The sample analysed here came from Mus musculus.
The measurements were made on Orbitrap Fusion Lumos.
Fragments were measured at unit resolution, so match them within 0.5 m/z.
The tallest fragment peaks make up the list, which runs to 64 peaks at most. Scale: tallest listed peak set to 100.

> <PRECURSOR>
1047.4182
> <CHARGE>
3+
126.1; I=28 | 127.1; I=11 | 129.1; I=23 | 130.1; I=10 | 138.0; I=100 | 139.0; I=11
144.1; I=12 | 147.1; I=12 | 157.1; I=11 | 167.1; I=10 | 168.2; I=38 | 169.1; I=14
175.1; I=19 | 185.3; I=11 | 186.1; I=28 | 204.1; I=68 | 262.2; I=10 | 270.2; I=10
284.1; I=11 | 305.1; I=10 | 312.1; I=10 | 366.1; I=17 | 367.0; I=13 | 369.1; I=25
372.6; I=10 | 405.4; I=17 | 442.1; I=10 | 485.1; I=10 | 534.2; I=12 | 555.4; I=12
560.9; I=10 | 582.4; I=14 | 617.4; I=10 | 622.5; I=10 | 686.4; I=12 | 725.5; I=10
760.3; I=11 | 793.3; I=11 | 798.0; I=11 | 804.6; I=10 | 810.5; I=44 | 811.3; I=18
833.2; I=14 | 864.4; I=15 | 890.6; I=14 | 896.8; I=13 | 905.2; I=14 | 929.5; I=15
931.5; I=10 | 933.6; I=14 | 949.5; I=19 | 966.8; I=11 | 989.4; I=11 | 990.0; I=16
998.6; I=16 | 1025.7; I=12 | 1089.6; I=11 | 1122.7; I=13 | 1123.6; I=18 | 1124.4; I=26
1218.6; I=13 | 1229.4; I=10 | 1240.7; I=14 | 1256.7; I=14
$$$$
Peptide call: no confident match
Observed mass: 3139.233 Da